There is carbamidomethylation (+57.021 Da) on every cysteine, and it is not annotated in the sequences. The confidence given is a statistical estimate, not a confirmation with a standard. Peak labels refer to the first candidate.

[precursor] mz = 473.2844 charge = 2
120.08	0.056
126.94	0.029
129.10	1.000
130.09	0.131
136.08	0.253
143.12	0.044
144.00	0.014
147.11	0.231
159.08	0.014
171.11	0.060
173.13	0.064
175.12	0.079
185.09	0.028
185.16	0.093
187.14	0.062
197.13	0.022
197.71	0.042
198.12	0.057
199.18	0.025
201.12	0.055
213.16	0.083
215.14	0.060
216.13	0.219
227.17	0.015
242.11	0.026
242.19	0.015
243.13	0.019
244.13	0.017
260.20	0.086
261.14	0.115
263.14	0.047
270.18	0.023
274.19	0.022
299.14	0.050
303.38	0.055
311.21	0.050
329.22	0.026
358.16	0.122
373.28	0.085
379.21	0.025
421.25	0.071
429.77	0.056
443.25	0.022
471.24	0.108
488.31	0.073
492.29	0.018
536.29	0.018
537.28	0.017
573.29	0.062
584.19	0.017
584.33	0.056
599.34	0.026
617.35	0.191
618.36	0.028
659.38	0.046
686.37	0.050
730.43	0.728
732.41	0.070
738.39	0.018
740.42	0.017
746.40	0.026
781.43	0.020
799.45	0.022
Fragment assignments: 129.10 -> y1-H2O, 730.43 -> y6, 147.11 -> y1, 216.13 -> b2, 617.35 -> y5, 130.09 -> y1-NH3, 358.16 -> internal LED, 471.24 -> internal LEDL, 260.20 -> y2, 373.28 -> y3, 488.31 -> y4, 421.25 -> y7-NH3^2, 573.29 -> b5, 215.14 -> internal LE-CO, 198.12 -> b2-H2O, 429.77 -> y7^2, 686.37 -> b6, 311.21 -> b3-H2O, 329.22 -> b3, 599.34 -> y5-H2O, 199.18 -> internal LL-CO, 799.45 -> b7, 781.43 -> b7-H2O, 243.13 -> internal LE, 227.17 -> internal LL, 242.19 -> y2-H2O
Likeliest peptide: SKLEDLLK - confident, 99%
Mods: none | Elemental formula: C42H76N10O14 | Intensity explained: 67% | Source protein: Glycine--tRNA ligase (GARS, A0A2B4RUV7) | Protein positions: 70-77 | Organism: Stylophora pistillata | Residues the ladder does not order: none

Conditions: Taxonomy: Stylophora pistillata. Experimental condition: material: whole body tissue; treatment: seawater pCO2 ~940 ppm; time: 62 days; medium: seawater at 28 C; method: Q Exactive HF, label-free. Enzyme used for proteolysis: trypsin. Fragmentation used: HCD.